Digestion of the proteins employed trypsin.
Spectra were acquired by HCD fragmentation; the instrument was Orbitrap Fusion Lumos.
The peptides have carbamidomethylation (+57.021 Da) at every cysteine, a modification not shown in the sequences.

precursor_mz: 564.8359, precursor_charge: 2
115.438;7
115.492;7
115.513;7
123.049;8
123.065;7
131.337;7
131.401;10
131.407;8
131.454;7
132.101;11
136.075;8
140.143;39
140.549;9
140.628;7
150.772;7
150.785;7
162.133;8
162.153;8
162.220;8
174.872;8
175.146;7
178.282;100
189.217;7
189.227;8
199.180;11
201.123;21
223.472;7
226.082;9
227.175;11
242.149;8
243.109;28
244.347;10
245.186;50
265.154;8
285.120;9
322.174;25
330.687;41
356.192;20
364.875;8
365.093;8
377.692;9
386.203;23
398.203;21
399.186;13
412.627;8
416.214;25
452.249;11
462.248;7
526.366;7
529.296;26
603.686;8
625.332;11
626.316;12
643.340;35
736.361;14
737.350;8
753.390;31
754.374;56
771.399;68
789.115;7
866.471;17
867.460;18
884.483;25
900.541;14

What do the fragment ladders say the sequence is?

For the precursor at m/z 564.8359 in charge state 2+, the neutral mass is 1127.657 Da.

b series, reading in from the N-terminus, initial value a proton (1.007):
b? 416.214: +415.207 = residues not identified by this step
b? 529.296: +113.082 = L/I
b? 643.340: +114.044 = N
b? 771.399: +128.059 = Q
b? 884.483: +113.084 = L/I
Spacing between the final b ion and MH+ minus water: 226.17 = tentatively L/I + L/I

Result: [gap 415.207]LNQL[gap 226.17], incomplete where a mass is shown. L stands for leucine or isoleucine, which have the same mass.

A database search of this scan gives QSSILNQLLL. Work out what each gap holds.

QSSI weighs 415.207, for the gap of 415.207.
LL weighs 226.168, for the gap of 226.17.
Calculated mass 1127.655 Da; observed 1127.657 Da.

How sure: 99%
Fragment annotation: 132.101 [y1] | 201.123 [internal SI] | 227.175 [y2-H2O] | 242.149 [internal QL] | 243.109 [internal NQ] | 245.186 [y2] | 285.120 [b3-H2O] | 356.192 [internal LNQ] | 398.203 [b4-H2O] | 399.186 [b4-NH3] | 416.214 [b4] | 529.296 [b5] | 625.332 [b6-H2O] | 626.316 [b6-NH3] | 643.340 [b6] | 753.390 [b7-H2O] | 754.374 [b7-NH3] | 771.399 [b7] | 866.471 [b8-H2O] | 867.460 [b8-NH3] | 884.483 [b8]